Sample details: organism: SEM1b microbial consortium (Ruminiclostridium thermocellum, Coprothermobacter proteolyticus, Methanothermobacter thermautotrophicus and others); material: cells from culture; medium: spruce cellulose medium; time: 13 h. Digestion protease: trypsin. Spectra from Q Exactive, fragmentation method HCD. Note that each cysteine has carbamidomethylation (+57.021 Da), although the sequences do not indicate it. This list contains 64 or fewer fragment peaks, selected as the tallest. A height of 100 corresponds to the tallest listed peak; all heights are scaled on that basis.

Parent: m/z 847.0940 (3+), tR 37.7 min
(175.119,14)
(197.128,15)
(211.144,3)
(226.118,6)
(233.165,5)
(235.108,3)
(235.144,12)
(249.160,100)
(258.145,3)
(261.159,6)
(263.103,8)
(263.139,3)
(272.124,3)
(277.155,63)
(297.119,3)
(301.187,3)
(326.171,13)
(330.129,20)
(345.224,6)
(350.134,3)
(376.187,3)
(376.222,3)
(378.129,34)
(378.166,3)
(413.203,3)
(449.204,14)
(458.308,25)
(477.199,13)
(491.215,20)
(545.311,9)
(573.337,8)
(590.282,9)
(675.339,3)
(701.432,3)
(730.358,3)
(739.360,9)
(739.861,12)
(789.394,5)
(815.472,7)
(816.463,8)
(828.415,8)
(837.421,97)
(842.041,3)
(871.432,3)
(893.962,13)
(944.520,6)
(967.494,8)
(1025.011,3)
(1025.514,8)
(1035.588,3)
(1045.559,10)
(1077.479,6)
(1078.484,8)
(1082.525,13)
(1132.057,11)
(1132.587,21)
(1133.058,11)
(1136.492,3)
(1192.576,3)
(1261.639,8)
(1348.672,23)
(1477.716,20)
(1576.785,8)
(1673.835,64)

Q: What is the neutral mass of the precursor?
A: It is 2538.260 Da, since (m/z − 1.00728) × 3 gives that value.

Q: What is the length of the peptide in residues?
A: Residues: 22.

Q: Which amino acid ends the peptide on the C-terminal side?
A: Arginine [R].

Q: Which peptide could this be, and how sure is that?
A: {"IYVDDFLPVESESTENKDLAVR": "99%"}

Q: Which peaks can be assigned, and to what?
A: 175.119: y1, 197.128: int PV, 211.144: int LP, 233.165: int FL-CO, 235.108: int DF-CO, 235.144: int YV-CO, 249.160: a2, 261.159: int FL, 263.103: int DF, 263.139: int YV, 277.155: b2, 326.171: int PVE, 330.129: int VDD, 345.224: y3, 376.187: int DFL, 376.222: b3, 378.129: int DDF, 378.166: int YVD, 413.203: int PVES, 458.308: y4, 477.199: int VDDF, 491.215: int DDFL, 573.337: y5, 701.432: y6, 730.358: y13-H2O^2, 739.360: y13^2, 739.861: y13^2+i, 815.472: y7, 828.415: y15-H2O^2, 837.421: y15^2, 893.962: y16^2, 944.520: y8, 967.494: y17^2, 1025.011: y18^2, 1025.514: y18^2+i, 1045.559: y9, 1082.525: y19^2, 1132.057: y20^2, 1132.587: y10, 1261.639: y11, 1348.672: y12, 1477.716: y13, 1576.785: y14, 1673.835: y15

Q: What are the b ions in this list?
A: b2 and b3.

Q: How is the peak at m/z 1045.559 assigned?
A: The ion observed at m/z 1045.559 is y9. It represents the last 9 residues (TENKDLAVR), charge 1+.